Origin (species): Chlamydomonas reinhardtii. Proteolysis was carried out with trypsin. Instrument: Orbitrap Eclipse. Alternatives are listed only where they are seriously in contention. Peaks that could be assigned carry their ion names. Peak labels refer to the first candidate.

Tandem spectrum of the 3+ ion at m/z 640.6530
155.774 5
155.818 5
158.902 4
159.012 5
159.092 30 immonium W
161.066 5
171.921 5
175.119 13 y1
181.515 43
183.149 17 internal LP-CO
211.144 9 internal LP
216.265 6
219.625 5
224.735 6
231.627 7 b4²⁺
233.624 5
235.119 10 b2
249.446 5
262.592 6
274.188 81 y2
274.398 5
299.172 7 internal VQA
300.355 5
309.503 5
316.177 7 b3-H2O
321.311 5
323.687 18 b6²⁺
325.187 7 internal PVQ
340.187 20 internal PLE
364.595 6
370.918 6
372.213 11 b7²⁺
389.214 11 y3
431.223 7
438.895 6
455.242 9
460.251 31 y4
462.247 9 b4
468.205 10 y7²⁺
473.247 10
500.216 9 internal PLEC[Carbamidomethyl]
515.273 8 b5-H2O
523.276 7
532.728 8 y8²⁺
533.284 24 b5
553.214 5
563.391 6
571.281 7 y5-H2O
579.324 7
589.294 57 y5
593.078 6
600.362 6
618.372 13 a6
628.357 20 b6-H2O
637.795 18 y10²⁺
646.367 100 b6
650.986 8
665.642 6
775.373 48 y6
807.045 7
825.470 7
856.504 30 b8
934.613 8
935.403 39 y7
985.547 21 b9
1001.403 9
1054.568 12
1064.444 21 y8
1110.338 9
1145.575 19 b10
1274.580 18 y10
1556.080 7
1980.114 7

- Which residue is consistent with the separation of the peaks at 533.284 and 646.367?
  The difference is 113.083, which corresponds to leucine or isoleucine (L/I), residue mass 113.084.

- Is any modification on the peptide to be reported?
  Yes. Present: carbamidomethylation on C10.

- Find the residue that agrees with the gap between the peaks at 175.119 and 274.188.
  Here the gap is 99.069, a match for valine (V) with its residue mass of 99.068.

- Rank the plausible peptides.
  HPVQALPLEC[Carbamidomethyl]WEADVR
Match probability: 99%

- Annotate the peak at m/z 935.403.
  The signal at m/z 935.403 corresponds to y7, namely the last 7 residues (CWEADVR), charge 1+.